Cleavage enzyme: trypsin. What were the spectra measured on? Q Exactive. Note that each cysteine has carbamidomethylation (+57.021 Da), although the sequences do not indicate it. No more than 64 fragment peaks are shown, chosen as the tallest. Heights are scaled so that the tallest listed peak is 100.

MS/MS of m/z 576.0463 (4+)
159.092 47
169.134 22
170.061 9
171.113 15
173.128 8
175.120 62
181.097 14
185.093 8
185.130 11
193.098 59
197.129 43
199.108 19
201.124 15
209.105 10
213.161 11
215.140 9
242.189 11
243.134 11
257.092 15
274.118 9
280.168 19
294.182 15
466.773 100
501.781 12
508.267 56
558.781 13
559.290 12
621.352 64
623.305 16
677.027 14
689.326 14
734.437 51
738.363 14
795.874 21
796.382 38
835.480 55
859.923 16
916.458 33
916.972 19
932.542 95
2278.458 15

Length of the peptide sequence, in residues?
Its length is 19 residues.

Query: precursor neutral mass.
Mass (neutral) 2300.156 Da, computed as (m/z − 1.00728) × 4.

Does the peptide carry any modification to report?
Modifications to report: none.

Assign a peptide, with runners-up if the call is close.
WSPVIKDVMEDVVEDRLDR
Confidence: confident

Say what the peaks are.
159.092	immonium W
175.120	y1
274.118	b2
280.168	y4++
558.781	y9++
623.305	y10++
738.363	y12++
795.874	y13++
796.382	y13++ M+1
859.923	y14++
916.458	y15++

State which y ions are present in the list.
y1, y4, y9, y10, y12, y13, y14 and y15.

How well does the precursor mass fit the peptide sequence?
Referenced to the computed m/z of 576.0440, the error is +3.9 ppm.